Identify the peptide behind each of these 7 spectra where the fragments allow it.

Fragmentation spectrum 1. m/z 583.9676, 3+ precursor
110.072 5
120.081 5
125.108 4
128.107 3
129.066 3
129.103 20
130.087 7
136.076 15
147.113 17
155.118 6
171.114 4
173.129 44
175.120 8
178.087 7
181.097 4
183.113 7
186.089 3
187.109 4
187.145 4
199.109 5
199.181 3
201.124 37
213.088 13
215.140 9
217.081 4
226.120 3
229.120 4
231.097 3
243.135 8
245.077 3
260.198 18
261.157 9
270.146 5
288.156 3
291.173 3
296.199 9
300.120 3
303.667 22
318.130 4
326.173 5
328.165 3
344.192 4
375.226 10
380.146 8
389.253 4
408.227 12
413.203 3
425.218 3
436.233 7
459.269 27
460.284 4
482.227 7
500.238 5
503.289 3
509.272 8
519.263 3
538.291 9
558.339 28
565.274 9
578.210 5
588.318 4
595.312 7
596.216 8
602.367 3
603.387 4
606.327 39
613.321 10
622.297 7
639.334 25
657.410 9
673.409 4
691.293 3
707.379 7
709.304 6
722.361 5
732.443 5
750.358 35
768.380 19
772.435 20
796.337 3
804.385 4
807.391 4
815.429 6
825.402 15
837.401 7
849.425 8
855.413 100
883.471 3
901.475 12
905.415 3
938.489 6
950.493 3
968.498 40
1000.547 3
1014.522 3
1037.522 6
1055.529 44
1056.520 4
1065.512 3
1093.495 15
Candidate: AH[Carbamidomethyl]AVEGQVEDVVGNLR, probability 60%; or [Carbamidomethyl]-AHAVEGQVEDVVGNLR, probability 25%
Peak annotations under the best match: 750.36 b7 | 558.34 y5 | 459.27 y4 | 772.44 y7 | 1093.50 b10 | 901.48 y8 | 565.27 b5 | 657.41 y6 | 849.43 b8 | 175.12 y1 | 436.23 b4 | 707.38 y13++ | 622.30 b6 | 110.07 imm(H) | 722.36 a7 | 1000.55 y9 | 883.47 y8-H2O | 425.22 b8++

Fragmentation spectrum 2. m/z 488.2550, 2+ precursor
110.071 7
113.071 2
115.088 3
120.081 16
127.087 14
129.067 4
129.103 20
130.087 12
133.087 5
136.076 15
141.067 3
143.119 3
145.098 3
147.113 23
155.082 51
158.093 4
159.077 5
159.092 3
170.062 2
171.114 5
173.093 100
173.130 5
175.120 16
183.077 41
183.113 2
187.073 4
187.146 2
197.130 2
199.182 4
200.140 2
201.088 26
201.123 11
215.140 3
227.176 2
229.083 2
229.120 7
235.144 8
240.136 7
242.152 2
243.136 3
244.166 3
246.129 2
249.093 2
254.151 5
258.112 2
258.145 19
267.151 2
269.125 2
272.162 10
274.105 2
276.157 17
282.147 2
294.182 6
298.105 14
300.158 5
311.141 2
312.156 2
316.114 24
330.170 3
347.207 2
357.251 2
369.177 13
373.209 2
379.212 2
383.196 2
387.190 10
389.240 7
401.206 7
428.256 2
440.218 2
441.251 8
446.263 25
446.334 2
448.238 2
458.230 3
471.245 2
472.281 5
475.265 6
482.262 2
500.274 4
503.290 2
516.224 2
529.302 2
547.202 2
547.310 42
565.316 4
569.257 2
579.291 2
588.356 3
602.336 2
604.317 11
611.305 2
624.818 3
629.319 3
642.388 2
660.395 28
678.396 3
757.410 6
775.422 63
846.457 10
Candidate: [Acetyl]-SADLTGLEK, probability 85%
Modified residues: acetylation on the N-terminus
Molecular formula: C41H70N10O17
Share of listed intensity explained: 66%
Peak annotations: 173.09 a2 | 775.42 y7 | 547.31 y5 | 183.08 b2-H2O | 660.40 y6 | 201.09 b2 | 446.26 y4 | 316.11 b3 | 147.11 y1 | 129.10 y1-H2O | 258.15 y2-H2O | 276.16 y2 | 298.11 b3-H2O | 130.09 y1-NH3 | 201.12 int. DL-CO | 387.19 int. DLTG | 846.46 y8 | 272.16 int. LTG | 401.21 int. ADLT | 389.24 y3 | 229.12 int. DL | 757.41 y7-H2O | 159.08 int. TG | 254.15 int. LTG-H2O | 171.11 int. GL | 300.16 int. ADL | 187.07 int. AD | 243.14 int. LE | 215.14 int. LT | 143.12 int. GL-CO | 141.07 int. TG-H2O | 330.17 int. DLT | 529.30 y5-H2O | 642.39 y6-H2O | 312.16 int. DLT-H2O | 187.15 int. LT-CO | 379.21 y7-H2O++ | 428.26 y4-H2O | 569.26 b6-H2O | 197.13 int. LT-H2O

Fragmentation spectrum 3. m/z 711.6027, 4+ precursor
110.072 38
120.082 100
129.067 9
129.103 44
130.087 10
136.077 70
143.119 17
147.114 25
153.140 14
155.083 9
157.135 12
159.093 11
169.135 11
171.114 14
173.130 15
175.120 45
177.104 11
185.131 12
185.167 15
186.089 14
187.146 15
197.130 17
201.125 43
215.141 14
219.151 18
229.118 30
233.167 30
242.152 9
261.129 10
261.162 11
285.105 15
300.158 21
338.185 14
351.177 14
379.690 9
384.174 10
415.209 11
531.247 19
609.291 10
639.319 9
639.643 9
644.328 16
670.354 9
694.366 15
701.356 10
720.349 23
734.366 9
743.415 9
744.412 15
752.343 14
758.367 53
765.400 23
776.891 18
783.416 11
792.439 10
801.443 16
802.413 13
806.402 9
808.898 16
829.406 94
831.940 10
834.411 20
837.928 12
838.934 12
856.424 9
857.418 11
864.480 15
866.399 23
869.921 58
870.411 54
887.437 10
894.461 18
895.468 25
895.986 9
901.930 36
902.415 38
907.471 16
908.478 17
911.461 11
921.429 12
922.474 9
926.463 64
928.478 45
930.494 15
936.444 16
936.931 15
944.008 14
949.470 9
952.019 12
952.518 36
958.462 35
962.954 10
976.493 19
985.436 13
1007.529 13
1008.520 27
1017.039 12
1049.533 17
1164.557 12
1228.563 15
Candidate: HM[Oxidation]VFLGGAVLADIMKDKDNFWM[Dioxidation]TR, probability 40%; or HM[Oxidation]VFLGGAVLADIMKDKDNFW[Dioxidation]MTR, probability 25%; or HM[Oxidation]VFLGGAVLADIM[Dioxidation]KDKDNFWMTR, probability 20%
Peak annotations under the best match: 120.08 imm(F) | 829.41 b8 | 758.37 b7 | 928.48 b9 | 175.12 y1 | 110.07 imm(H) | 901.93 y14++ | 958.46 y15++ | 866.40 y13++ | 300.16 int. LAD | 531.25 b4 | 808.90 y12++ | 644.33 b5 | 864.48 b9-CH4SO | 285.11 b2 | 186.09 int. GGA | 351.18 b6++ | 752.34 y11++ | 802.41 b21+++ | 159.09 imm(W) | 415.21 b8++ | 701.36 b6 | 384.17 b3 | 639.32 y15+++ | 379.69 b7++ | 949.47 y15-H2O++

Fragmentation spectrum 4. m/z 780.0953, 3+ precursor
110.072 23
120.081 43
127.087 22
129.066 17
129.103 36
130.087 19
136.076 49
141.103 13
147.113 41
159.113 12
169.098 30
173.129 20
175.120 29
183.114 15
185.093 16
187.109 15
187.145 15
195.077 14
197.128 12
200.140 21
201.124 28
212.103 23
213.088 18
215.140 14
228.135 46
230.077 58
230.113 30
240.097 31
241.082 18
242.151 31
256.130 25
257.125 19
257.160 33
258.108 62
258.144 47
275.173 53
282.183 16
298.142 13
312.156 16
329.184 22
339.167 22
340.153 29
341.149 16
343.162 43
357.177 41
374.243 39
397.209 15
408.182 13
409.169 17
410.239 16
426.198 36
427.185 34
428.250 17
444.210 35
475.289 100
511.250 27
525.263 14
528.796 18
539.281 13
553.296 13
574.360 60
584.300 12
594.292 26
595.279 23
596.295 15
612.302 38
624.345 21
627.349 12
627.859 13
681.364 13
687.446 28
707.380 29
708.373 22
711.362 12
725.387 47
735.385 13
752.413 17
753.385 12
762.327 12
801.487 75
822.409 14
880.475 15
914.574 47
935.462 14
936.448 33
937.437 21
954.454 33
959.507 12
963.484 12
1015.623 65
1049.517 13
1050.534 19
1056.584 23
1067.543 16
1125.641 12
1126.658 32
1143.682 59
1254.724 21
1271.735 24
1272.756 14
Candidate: QEVSPALNN[Deamidated]LQQTLNIVTVQK, probability 65%; or QEVSPALN[Deamidated]NLQQTLNIVTVQK, probability 35%
Peak annotations under the best match: 475.29 y4 | 801.49 y7 | 1015.62 y9 | 258.11 b2 | 574.36 y5 | 1143.68 y10 | 230.08 int. NN[Deamidated] | 275.17 y2 | 725.39 b7 | 258.14 y2-NH3 | 914.57 y8 | 228.14 int. LN | 343.16 int. LNN[Deamidated] | 357.18 b3 | 147.11 y1 | 374.24 y3 | 612.30 b6 | 426.20 b4-H2O | 129.10 y1-H2O | 444.21 b4 | 427.19 b4-NH3 | 936.45 b9-H2O | 257.16 y2-H2O | 954.45 b9 | 1126.66 y10-NH3 | 240.10 b2-H2O | 242.15 int. LQ | 169.10 int. PA | 230.11 a2 | 707.38 b7-H2O | 340.15 b3-NH3 | 687.45 y6 | 201.12 int. VT | 594.29 b6-H2O | 256.13 int. SPA | 1271.74 y11 | 595.28 b6-NH3 | 329.18 a3 | 339.17 b3-H2O | 1254.72 y11-NH3 | 200.14 int. LN-CO | 937.44 b9-NH3 | 173.13 int. VT-CO | 130.09 y1-NH3 | 257.13 int. QQ | 241.08 b2-NH3 | 428.25 int. NIVT | 1067.54 b10 | 185.09 int. SP | 282.18 int. PAL | 183.11 int. VT-H2O | 187.11 int. VS | 187.15 int. TL-CO | 215.14 int. TL | 822.41 b8-NH3 | 141.10 int. PA-CO | 627.86 y11-NH3++ | 159.11 int. VS-CO | 197.13 int. TL-H2O

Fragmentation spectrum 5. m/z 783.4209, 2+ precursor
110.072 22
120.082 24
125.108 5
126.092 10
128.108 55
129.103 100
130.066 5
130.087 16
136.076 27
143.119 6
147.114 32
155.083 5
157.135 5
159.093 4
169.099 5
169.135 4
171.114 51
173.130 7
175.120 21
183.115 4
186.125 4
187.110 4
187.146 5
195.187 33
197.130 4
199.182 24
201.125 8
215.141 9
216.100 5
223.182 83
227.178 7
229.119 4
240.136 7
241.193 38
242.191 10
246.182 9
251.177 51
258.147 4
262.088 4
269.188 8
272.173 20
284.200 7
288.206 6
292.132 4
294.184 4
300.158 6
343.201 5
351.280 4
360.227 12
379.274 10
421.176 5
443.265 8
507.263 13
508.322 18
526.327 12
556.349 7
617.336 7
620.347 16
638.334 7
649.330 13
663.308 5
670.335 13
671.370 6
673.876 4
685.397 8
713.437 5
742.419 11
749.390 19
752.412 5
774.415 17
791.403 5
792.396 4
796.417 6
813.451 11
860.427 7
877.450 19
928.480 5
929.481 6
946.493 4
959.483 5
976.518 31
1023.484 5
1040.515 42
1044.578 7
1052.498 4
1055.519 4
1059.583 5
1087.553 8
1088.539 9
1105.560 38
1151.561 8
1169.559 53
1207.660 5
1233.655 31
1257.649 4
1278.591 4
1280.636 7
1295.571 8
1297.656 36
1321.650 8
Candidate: [Acetyl]-LLKEYQELM[Oxidation]NVK, probability 80%
Peak annotations: 129.10 y1-H2O | 128.11 a1 | 1169.56 y9 | 251.18 b2-H2O | 1040.52 y8 | 1105.56 y9-CH4SO | 241.19 a2 | 1297.66 y10 | 147.11 y1 | 976.52 y8-CH4SO | 1233.66 y10-CH4SO | 136.08 imm(Y) | 749.39 y6 | 877.45 y7 | 774.42 prec-H2O++ | 130.09 y1-NH3 | 620.35 y5 | 507.26 y4 | 649.33 y10++ | 526.33 b4 | 360.23 y3 | 813.45 y7-CH4SO | 379.27 b3-H2O | 246.18 y2 | 443.27 y4-CH4SO | 685.40 y6-CH4SO | 269.19 b2 | 860.43 y7-NH3 | 556.35 y5-CH4SO | 240.14 int. KE-H2O | 1280.64 y10-NH3 | 343.20 y3-NH3 | 1023.48 y8-NH3 | 421.18 int. EYQ | 1059.58 b8 | 928.48 b7-H2O | 946.49 b7 | 292.13 int. YQ | 262.09 int. M[Oxidation]N | 258.15 int. KE

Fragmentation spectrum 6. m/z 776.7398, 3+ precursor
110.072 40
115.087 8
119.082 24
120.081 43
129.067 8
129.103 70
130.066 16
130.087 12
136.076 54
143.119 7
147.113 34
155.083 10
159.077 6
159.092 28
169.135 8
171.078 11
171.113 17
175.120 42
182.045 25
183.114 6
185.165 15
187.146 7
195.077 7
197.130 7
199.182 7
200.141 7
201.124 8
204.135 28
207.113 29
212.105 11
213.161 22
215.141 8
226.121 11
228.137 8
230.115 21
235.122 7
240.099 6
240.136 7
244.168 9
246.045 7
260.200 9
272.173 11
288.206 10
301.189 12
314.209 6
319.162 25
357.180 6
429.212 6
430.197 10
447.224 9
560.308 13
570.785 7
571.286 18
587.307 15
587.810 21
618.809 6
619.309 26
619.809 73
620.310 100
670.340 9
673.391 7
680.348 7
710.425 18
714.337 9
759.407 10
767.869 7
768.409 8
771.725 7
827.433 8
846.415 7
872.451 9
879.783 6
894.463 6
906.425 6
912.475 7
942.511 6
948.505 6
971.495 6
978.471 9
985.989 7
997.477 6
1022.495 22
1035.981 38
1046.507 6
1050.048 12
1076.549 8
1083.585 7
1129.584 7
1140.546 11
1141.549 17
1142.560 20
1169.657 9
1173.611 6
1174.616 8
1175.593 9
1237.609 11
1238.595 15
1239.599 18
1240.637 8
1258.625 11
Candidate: TQKNLGNWKEEAQQLLQN[Deamidated]GK, probability 99%
Modified residues: deamidation on N18
Molecular formula: C100H162N30O34
Share of listed intensity explained: 22%
Peak annotations: 129.10 y1-H2O | 147.11 y1 | 159.09 imm(W) | 204.14 y2 | 319.16 y3 | 230.12 b2 | 560.31 y5 | 130.09 y1-NH3 | 1050.05 y18++ | 1258.63 y11 | 212.11 b2-H2O | 430.20 y4-NH3 | 872.45 y15++ | 447.22 y4 | 1240.64 y11-H2O | 1129.58 y10 | 985.99 y17++ | 673.39 y6 | 912.48 y8-NH3 | 429.21 y4-H2O

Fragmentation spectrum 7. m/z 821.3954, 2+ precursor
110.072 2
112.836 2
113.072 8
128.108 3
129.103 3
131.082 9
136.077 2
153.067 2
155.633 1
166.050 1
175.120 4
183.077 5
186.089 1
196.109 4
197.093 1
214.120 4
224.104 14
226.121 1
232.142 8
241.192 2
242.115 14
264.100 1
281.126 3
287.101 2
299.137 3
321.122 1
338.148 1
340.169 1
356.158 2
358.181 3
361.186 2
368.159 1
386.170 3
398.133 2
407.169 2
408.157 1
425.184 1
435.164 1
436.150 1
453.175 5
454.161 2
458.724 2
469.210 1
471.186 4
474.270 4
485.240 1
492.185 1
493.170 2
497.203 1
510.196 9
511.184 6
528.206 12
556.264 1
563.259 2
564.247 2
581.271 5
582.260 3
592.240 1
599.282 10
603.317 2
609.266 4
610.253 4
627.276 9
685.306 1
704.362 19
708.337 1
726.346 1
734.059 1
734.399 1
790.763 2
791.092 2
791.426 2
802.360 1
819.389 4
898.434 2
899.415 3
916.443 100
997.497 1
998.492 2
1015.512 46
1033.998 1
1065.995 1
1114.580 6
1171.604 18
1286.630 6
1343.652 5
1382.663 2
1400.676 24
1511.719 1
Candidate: no reliable match

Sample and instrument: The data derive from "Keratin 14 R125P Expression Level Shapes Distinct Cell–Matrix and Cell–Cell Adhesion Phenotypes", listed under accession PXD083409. The specimen is from Homo sapiens. Digest: trypsin. Acquired on Q Exactive HF.